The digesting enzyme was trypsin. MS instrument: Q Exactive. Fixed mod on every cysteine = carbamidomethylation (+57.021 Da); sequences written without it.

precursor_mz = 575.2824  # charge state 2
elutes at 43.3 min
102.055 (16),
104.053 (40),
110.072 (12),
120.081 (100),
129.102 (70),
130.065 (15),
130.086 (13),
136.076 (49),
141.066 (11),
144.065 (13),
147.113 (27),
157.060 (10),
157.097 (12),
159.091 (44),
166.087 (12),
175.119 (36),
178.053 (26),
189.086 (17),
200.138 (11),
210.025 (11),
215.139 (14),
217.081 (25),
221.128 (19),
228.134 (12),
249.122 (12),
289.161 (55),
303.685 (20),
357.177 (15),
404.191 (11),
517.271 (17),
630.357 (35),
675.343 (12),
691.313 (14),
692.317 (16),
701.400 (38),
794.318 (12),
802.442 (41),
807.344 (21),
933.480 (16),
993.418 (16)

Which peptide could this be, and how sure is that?
DTMTALLDNR
Assignment confidence: 99%

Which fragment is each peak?
104.053 Imm-M, 175.119 y_1+, 189.086 a_2+, 217.081 b_2+, 289.161 y_2+, 404.191 y_3+, 517.271 y_4+, 630.357 y_5+, 701.400 y_6+, 802.442 y_7+, 933.480 y_8+

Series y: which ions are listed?
y1, y2, y3, y4, y5, y6, y7 and y8.

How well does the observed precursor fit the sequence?
Using the theoretical m/z of 575.2821, one obtains an error of +0.6 ppm.

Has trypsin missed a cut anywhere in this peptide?
There are none.

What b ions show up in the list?
b2.